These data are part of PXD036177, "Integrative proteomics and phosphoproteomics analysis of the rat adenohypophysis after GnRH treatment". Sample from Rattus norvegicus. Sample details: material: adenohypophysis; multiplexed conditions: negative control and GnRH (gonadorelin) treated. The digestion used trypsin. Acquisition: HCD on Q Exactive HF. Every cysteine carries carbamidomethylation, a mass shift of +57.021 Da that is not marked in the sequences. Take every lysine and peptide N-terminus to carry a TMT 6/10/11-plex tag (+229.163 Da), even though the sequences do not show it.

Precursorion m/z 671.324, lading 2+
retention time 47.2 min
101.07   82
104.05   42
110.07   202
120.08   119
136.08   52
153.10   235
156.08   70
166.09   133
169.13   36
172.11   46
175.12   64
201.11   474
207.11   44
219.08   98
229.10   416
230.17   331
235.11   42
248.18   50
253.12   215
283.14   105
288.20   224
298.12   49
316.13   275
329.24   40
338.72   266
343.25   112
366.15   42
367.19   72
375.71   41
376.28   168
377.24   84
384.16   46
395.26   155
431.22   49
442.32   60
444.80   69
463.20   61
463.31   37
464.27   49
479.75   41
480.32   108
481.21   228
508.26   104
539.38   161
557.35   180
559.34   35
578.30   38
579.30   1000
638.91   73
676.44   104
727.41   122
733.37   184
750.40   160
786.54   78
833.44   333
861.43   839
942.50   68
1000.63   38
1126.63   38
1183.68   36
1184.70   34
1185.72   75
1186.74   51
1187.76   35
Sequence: FSDPGQPMSF [very high, 99%]
Mods: only the fixed ones
Molecular formula: C58[13C]4H89N12[15N]O18S
Calculated monoisotopic mass: 1340.6274 Da
Matched intensity: 47%
Cleavages seen: 7 of 9
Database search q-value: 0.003
Precursor neutral mass: 1340.633 Da
Termini: one end was not made by the enzyme
Residues whose order the peaks leave open: S2-D3, P4-G5
Matched peaks: b3 579.30; b6 861.43; a6 833.44; tag ion 230.17; internal PMS 316.13; y4 481.21; y2 253.12; b5 733.37; y1 166.09; imm F 120.08; internal PGQ 283.14; b1 377.24; imm Q 101.07; y4-H2O 463.20; internal PMS-H2O 298.12; y3 384.16; imm M 104.05; y3-H2O 366.15; y2-H2O 235.11